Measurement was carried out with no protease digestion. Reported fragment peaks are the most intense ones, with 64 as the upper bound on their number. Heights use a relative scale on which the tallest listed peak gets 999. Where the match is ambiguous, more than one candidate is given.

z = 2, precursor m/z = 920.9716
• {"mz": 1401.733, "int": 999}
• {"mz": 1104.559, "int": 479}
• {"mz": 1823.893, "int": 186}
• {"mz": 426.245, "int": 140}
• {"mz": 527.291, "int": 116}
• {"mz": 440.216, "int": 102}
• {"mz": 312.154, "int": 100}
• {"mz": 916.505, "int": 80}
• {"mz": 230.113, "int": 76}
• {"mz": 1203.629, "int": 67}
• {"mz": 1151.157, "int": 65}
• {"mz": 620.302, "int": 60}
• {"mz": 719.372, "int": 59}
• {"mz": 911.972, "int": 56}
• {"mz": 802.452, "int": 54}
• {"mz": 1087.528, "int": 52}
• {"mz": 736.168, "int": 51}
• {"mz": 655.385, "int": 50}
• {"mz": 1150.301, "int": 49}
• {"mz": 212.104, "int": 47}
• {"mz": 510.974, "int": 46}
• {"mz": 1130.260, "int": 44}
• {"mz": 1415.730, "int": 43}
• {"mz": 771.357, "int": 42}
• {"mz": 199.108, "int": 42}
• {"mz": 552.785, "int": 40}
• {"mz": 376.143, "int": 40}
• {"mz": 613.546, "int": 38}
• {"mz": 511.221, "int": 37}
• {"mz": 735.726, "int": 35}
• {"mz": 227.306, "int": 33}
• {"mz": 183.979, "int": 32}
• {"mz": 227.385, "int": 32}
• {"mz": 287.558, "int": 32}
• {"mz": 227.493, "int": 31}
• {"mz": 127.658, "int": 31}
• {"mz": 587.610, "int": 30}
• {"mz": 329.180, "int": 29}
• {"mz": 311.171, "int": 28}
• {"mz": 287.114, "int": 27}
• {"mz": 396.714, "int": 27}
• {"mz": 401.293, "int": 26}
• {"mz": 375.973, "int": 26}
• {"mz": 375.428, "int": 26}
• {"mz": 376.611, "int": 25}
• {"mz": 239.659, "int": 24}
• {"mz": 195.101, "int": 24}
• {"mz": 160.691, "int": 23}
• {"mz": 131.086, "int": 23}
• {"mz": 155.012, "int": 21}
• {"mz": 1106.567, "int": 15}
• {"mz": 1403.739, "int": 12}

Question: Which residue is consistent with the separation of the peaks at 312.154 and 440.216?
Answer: Observed difference: 128.062. Matching residue: glutamine (Q). Residue mass: 128.059.

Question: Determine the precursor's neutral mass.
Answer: First m/z − 1.00728, then × 2: 1839.929 Da.

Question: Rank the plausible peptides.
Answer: (pyro)-QVTQPTVGMNFKTPRGP [almost certain]

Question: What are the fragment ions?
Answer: 426.245 y4, 527.291 y5, 655.385 y6, 802.452 y7, 916.505 y8, 1104.559 y10, 552.785 y10++, 1203.629 y11, 1401.733 y13, 312.154 b3, 440.216 b4, 1087.528 y10-NH3, 620.302 b6-H2O, 719.372 b7-H2O, 911.972 p-H2O++, 199.108 internal PT, 212.104 internal TQ-H2O, 230.113 internal TQ, 311.171 internal VTQ-H2O, 329.180 internal VTQ

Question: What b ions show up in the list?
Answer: b3 and b4.